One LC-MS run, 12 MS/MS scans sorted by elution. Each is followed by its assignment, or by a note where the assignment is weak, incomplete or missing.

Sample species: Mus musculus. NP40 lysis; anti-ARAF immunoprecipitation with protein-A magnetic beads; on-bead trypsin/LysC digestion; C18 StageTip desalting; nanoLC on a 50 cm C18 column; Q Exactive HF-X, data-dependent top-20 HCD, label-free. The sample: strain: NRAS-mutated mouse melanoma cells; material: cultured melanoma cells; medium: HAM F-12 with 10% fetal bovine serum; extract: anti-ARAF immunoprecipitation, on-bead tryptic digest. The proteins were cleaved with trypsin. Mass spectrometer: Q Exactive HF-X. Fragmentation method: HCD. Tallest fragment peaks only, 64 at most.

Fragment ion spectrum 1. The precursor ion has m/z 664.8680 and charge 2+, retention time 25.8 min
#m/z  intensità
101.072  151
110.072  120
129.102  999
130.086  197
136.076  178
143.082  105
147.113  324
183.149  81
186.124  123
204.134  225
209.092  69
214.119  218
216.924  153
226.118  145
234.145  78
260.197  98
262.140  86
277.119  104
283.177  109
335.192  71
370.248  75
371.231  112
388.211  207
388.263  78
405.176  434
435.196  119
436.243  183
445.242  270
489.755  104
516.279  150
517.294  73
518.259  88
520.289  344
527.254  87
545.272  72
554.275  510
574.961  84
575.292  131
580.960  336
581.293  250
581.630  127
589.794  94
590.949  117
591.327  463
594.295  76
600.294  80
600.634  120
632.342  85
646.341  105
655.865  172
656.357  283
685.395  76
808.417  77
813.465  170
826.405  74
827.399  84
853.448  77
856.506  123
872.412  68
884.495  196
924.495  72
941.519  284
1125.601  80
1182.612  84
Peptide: RLSGLSAQAGPSGK
Probability: 90%
Lower-ranked matches: none close
Residues the ladder does not order: R1-A7, P11-S12
Peak identities:
y1 147.113
y2 204.134
y5 445.242
y6 516.279
b7 685.395
b8 813.465
b9 884.495
b10 941.519
b12 1125.601
b13 1182.612
y1-18 129.102
y1-17 130.086
y2-18 186.124
b10-17 924.495
a9 856.506
p-18^2 655.865
p-17^2 656.357
int(AGP) 226.118
int(LSGL) 371.231
imm. Q 101.072

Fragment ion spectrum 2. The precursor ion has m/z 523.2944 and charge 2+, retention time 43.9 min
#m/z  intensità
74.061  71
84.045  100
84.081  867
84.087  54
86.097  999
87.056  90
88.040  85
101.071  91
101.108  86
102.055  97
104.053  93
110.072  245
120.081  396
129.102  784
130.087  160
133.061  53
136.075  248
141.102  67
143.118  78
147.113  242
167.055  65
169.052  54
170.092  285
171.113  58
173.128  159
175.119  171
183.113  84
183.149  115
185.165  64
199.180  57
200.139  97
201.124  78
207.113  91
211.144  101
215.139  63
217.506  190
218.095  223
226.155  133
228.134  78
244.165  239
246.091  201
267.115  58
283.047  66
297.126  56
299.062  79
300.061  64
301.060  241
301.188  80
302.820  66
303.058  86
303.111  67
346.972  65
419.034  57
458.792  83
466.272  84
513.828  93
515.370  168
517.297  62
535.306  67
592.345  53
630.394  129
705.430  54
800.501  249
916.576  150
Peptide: NMGIDVRLK
Probability: 99%
Lower-ranked matches: none close
Residues the ladder does not order: V6-L8
Peak identities:
y1 147.113
y4 515.370
y5 630.394
y7 800.501
y8^2 466.272
b2 246.091
b3 303.111
y1-18 129.102
y1-17 130.087
a1 87.056
a2 218.095
imm. K-17 84.081
imm. L/I 86.097
imm. D 88.040
imm. K 101.108
imm. M 104.053

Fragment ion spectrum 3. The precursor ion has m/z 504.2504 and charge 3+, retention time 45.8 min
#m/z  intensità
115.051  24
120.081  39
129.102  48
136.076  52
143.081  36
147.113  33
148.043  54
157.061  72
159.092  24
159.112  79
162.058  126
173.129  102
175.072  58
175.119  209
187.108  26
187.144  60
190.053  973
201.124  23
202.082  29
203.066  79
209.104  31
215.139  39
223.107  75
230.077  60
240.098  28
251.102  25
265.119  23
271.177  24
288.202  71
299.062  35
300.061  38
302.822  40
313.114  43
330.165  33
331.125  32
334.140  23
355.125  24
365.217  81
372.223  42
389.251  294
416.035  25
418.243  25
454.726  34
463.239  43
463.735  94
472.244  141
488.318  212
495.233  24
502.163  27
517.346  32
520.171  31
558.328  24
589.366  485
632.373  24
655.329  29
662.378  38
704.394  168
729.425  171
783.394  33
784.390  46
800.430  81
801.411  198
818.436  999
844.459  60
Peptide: SDSYTLDPDTLRK
Probability: 90%
Lower-ranked matches: none close
Residues the ladder does not order: S1-D2, S3-L6, T10-R12
Peak identities:
y1 147.113
y4 517.346
y5 632.373
y6 729.425
y6^2 365.217
y7 844.459
b2 203.066
y1-18 129.102
a2 175.072
imm. Y 136.076

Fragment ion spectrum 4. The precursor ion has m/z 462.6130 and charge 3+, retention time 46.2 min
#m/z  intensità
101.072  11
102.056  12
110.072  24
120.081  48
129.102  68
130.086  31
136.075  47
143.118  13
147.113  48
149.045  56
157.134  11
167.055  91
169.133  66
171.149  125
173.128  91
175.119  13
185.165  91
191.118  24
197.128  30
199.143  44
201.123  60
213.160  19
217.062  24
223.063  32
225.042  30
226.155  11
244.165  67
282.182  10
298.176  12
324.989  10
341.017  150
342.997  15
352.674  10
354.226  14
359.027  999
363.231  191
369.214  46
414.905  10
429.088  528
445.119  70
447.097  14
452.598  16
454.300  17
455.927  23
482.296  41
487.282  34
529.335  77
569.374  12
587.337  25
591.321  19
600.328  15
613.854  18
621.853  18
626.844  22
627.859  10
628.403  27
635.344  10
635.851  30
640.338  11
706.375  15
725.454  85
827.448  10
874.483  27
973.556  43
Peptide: LVTVVEEKELVK
Probability: 90%
Lower-ranked matches: none close
Residues the ladder does not order: L1-V2, T3-V4, E6-V11
Peak identities:
y1 147.113
y7 874.483
y8 973.556
y8^2 487.282
y10^2 587.337
b2 213.160
y1-18 129.102
y1-17 130.086
a2 185.165
imm. E 102.056

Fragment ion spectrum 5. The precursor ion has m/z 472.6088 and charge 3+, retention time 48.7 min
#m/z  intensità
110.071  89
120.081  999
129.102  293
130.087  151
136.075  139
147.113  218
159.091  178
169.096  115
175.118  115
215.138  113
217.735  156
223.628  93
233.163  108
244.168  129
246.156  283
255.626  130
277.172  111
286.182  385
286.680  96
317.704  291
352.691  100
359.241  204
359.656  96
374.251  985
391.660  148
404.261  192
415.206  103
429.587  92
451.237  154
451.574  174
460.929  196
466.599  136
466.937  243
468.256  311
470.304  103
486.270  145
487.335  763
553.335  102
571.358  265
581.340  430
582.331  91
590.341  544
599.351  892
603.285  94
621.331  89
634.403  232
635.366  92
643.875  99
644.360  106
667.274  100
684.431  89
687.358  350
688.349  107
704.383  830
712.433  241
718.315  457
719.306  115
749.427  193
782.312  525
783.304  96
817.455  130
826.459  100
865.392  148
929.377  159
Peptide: ELRSLLNWRTK
Probability: 99%
Lower-ranked matches: none close
Residues the ladder does not order: E1-S4, R9-T10
Peak identities:
y1 147.113
y3 404.261
y4 590.341
y5 704.383
y5^2 352.691
y6 817.455
b4 486.270
b5 599.351
b6 712.433
y1-18 129.102
y1-17 130.087
y5-17 687.358
b4-18 468.256
b5-18 581.340
b5-17 582.331
a2 215.138
a5 571.358
p-18^3 466.599
p-17^3 466.937
int(LRSL) 470.304
imm. W 159.091
Probable co-eluting peptide: SM[+15.9949]RFEDFLARK/3 at m/z 472.57, with y3 374.251, y4 487.335, y5 634.403, y6 749.427, b6 782.312, b7 929.377

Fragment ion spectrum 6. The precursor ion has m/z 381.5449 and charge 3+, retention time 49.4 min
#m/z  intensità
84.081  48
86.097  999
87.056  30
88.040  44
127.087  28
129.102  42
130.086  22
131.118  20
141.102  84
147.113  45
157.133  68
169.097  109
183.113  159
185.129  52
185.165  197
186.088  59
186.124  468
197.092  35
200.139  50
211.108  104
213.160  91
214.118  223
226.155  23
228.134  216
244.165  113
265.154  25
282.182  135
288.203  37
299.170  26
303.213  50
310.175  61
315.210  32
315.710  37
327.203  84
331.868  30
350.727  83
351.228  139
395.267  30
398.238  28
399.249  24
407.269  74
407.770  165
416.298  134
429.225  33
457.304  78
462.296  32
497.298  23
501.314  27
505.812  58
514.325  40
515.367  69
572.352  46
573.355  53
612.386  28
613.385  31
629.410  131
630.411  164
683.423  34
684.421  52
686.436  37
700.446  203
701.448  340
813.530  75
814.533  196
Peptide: KWNLDELPK
Probability: 90%
Lower-ranked matches: none close
Residues the ladder does not order: K1-N3, L4-L7
Peak identities:
y1 147.113
y2 244.165
b3 429.225
y1-18 129.102
y1-17 130.086
y2-18 226.155
imm. K-17 84.081
imm. L/I 86.097
imm. N 87.056
imm. D 88.040
Probable co-eluting peptide: LNVLANVIRK/3 at m/z 380.58, with b2 228.134, y2 303.213, b3 327.203, y3 416.298, y4 515.367, y5 629.410, y6 700.446, y7 813.530

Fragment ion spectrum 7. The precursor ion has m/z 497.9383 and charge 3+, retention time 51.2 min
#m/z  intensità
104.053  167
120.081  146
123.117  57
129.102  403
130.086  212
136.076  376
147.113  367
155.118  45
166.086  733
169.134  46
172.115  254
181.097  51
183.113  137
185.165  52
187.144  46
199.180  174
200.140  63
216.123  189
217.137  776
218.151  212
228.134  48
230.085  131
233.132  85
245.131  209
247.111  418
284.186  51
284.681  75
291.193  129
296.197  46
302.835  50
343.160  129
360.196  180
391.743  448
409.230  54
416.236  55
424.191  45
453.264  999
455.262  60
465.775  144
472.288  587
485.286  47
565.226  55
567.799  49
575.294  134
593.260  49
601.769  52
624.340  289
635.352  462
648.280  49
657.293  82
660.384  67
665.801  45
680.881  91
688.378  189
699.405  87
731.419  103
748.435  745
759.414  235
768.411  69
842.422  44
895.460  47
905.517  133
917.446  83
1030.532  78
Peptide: MIINDPRYSALAK
Probability: 99%
Lower-ranked matches: none close
Residues the ladder does not order: N4-D5, P6-L11
Peak identities:
y1 147.113
y2 218.151
y8 905.517
y8^2 453.264
y10^2 567.799
y11^2 624.340
y12^2 680.881
b2 245.131
y1-18 129.102
y1-17 130.086
y2-18 200.140
a2 217.137
int(IND) 343.160
int(PRYSA) 575.294
int(PRYSAL) 688.378
imm. M 104.053
imm. Y 136.076

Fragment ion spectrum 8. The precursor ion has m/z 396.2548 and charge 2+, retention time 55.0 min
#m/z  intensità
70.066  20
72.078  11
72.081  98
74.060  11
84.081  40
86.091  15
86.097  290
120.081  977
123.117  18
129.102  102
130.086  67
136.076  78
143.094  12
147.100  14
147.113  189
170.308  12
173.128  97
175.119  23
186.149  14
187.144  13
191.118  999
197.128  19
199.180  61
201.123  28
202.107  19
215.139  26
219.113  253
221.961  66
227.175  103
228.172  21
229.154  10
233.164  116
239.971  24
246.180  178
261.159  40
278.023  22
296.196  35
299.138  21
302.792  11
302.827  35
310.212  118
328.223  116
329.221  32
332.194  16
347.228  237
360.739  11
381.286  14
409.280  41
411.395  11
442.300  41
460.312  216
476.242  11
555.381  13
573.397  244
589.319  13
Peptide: AFILTVK
Probability: 98%
Lower-ranked matches: none close
Residues the ladder does not order: none
Peak identities:
y1 147.113
y2 246.180
y3 347.228
y4 460.312
y5 573.397
y6^2 360.739
b2 219.113
b3 332.194
y1-18 129.102
y1-17 130.086
y2-18 228.172
y2-17 229.154
y3-18 329.221
y4-18 442.300
y5-18 555.381
a2 191.118
int(TV-28) 173.128
int(LT-28) 187.144
int(LT-18) 197.128
int(IL-28) 199.180
int(TV) 201.123
int(LT) 215.139
int(IL) 227.175
int(FI-28) 233.164
int(FI) 261.159
int(ILT-18) 310.212
int(ILT) 328.223
imm. V 72.081
imm. T 74.060
imm. K-17 84.081
imm. L/I 86.097
imm. F 120.081

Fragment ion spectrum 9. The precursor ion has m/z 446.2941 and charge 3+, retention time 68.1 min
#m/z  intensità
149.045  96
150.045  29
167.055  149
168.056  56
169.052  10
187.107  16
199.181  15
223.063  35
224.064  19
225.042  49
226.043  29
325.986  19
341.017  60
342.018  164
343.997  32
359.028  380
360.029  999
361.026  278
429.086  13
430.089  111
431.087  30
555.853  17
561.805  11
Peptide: LLILLRGLPGSGK
Probability: 60%
Lower-ranked matches: none close
Peak identities:
y11^2 555.853
y2-17 187.107
a2 199.181

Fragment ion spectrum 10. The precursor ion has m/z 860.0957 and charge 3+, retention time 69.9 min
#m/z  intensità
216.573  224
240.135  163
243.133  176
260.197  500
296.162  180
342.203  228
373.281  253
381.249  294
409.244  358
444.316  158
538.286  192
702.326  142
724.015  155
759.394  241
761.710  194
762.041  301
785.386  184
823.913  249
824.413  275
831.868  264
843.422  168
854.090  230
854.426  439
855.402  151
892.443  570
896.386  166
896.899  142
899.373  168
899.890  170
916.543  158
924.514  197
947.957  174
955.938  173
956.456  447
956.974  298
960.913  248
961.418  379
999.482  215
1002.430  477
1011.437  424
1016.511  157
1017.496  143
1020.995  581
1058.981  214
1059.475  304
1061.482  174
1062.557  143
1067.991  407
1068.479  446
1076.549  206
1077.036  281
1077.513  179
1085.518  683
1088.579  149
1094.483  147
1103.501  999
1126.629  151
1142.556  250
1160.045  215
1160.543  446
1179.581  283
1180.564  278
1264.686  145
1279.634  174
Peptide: [-17.0265]-QLALEEQHEREGSGDEETLALLK
Probability: 99%
Lower-ranked matches: none close
Residues the ladder does not order: Q1-L2, R10-G12, G14-D15, L22-K23
Peak identities:
y2 260.197
y3 373.281
y4 444.316
y8 916.543
y10 1088.579
y14^2 759.394
y15^2 823.913
y16^2 892.443
y17^2 956.456
y18^2 1020.995
y19^2 1085.518
y20^3 761.710
y21^3 785.386
b3 296.162
b4 409.244
b5 538.286
b9 1061.482
b12^2 702.326
b15^2 831.868
b16^2 896.386
b17^2 960.913
b18^2 1011.437
b19^2 1067.991
b20^2 1103.501
b21^2 1160.045
y17-17^2 947.957
b18-18^2 1002.430
b19-18^2 1058.981
b19-17^2 1059.475
b20-18^2 1094.483
a4 381.249
p-18^3 854.090
p-17^3 854.426
int(LE) 243.133
y20^3 M+1 762.041
y15^2 M+1 824.413
b17^2 M+1 961.418
b21^2 M+1 1160.543

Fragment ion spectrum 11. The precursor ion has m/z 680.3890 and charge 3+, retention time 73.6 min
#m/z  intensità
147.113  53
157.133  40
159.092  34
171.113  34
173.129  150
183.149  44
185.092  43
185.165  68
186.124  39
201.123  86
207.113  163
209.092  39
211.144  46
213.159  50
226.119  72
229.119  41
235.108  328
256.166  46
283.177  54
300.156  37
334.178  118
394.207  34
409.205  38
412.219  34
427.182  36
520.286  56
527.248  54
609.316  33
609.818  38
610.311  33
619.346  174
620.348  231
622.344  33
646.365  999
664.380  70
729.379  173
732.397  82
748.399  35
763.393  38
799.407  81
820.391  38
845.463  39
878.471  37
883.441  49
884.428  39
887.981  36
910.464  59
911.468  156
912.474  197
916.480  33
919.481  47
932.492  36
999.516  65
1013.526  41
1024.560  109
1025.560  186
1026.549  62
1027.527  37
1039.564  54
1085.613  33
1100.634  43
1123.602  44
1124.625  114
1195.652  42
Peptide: AALFLQTLKNPLPEAEVGK
Probability: 60%
Lower-ranked matches: none close
Peak identities:
y1 147.113
y7 729.379
b3 256.166
b10 1100.634
y2-18 186.124
Probable co-eluting peptide: YAVLYQPLFDK/2 at m/z 678.86, with b2 235.108, b3 334.178, y3 409.205, y5 619.346, y7 910.464

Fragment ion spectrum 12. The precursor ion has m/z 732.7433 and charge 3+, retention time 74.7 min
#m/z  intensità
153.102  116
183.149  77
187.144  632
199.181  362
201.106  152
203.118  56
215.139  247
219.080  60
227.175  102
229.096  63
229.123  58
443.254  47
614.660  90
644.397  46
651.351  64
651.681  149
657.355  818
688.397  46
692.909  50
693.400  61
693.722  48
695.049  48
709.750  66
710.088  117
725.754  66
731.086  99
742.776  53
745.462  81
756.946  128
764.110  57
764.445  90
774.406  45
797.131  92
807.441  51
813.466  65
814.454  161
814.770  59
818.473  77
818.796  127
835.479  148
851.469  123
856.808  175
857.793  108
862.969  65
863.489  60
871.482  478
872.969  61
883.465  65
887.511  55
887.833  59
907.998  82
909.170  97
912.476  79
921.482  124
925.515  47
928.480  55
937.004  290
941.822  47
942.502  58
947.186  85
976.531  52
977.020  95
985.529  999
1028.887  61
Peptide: LLPMNDQIRELQTIIRDK
Probability: 90%
Lower-ranked matches: none close
Residues the ladder does not order: I8-Q12, I14-K18
Peak identities:
y5 644.397
y6 745.462
y11^2 692.909
y12^2 756.946
y13^2 814.454
y14^2 871.482
y15^2 937.004
y16^2 985.529
y16^3 657.355
y17^3 695.049
b2 227.175
y14-17^2 862.969
y15-17^2 928.480
y16-18^2 976.531
y16-17^2 977.020
a2 199.181